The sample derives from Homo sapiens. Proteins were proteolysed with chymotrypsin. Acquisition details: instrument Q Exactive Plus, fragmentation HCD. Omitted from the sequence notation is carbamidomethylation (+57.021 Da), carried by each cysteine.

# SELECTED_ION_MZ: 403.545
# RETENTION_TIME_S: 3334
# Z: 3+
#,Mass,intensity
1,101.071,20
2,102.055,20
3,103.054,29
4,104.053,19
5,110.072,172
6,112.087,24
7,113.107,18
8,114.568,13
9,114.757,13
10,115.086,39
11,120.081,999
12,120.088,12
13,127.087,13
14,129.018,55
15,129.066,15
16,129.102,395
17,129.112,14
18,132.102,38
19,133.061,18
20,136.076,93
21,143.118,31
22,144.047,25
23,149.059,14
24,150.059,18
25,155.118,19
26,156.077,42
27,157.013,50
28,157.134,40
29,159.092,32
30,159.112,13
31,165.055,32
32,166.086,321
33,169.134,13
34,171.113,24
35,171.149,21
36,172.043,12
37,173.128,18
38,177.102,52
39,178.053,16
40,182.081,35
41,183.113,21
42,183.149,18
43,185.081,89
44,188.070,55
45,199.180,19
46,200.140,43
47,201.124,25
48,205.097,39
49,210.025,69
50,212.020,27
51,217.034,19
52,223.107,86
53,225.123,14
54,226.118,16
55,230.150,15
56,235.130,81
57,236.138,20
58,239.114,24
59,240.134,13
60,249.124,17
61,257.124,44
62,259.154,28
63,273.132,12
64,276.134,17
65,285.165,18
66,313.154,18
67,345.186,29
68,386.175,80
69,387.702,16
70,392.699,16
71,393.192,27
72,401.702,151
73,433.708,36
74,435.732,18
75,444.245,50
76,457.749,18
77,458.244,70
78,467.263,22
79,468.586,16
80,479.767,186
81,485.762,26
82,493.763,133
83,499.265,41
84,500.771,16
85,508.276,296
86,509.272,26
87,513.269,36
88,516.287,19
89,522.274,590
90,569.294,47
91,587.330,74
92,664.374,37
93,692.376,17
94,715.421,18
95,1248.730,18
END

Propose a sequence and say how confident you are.
#1 AGREMTRLAGF - 99%

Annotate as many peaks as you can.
[(120.08, "Imm-F"), (522.27, "b10(2+)"), (166.09, "y1"), (401.70, "b7(2+)"), (493.76, "b9(2+)"), (223.11, "y2"), (458.24, "b8(2+)"), (569.29, "y10(2+)"), (205.10, "y2-18"), (664.37, "y6"), (513.27, "b10-18(2+)"), (393.19, "b7-17(2+)"), (112.09, "Imm-R-17"), (102.06, "Imm-E"), (101.07, "a2"), (104.05, "Imm-M"), (285.17, "b3"), (276.13, "y3-18"), (392.70, "b7-18(2+)"), (129.07, "b2"), (129.11, "Imm-R"), (273.13, "b5(2+)")]

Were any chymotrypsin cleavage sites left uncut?
n = 1; after L8.